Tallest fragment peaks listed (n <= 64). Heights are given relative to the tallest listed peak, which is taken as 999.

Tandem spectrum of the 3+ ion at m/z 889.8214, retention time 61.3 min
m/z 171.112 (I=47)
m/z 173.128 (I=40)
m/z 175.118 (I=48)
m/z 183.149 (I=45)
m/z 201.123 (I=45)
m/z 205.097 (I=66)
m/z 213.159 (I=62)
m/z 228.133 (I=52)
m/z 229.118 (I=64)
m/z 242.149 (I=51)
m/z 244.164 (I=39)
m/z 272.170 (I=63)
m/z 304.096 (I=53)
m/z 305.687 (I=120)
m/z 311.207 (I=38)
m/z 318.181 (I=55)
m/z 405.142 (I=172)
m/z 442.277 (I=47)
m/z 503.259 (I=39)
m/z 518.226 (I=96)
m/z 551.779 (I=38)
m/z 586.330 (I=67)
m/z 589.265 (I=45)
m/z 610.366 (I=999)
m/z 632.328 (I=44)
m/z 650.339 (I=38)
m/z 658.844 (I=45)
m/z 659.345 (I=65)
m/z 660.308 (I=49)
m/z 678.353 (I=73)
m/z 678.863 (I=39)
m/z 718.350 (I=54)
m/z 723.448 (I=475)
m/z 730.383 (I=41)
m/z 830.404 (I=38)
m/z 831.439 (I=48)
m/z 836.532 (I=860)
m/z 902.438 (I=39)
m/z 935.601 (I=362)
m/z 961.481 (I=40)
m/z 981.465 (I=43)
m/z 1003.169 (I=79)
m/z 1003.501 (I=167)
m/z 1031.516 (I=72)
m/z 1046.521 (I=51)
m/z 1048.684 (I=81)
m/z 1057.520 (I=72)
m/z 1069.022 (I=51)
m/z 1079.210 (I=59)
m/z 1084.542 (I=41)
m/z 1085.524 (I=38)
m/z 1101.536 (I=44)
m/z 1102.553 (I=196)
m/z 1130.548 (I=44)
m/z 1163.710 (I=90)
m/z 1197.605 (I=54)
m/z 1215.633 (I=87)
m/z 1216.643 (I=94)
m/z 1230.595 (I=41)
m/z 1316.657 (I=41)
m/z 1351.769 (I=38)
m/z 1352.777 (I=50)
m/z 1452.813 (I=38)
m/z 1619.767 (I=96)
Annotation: internal LG 171.112, y1+ 175.118, internal DL-CO 201.123, b2+ 205.097, internal LV 213.159, internal DL 229.118, internal QL 242.149, y2+ 272.170, internal GMD 304.096, y6++ 305.687, b3+ 318.181, internal TGMD 405.142, y4+ 442.277, b5+ 503.259, y6+ 610.366, b7+ 718.350, y7+ 723.448, b8+ 831.439, y8+ 836.532, y9+ 935.601, b10+ 1031.516, y10+ 1048.684, b11-H2O+ 1084.542, b11-NH3+ 1085.524, b11+ 1102.553, y11+ 1163.710, b12+ 1215.633, b12+ iso1 1216.643, y13+ 1351.769, y13+ iso1 1352.777, y14+ 1452.813, b16+ 1619.767
Peptide: GFLGQSQLEAALTGMDLVIIPAGIPR (confident)
Precursor error: -1.6 ppm
Matched intensity: 73%
Observed mass: 2666.442 Da

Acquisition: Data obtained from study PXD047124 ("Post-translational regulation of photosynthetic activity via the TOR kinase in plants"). Sample source (organism): Nicotiana benthamiana. Agroinfiltrated leaves; biotin-labelled proteins enriched on streptavidin beads, or GFP-fusions immunoprecipitated with anti-GFP nanobody beads; on-bead or S-trap trypsin digestion; C18 nanoLC, Q Exactive Plus positive mode, top-10 DDA. Experimental condition: material: leaf; treatment: vehicle (DMSO). Peptides were produced with trypsin as the protease. Dissociation method: HCD.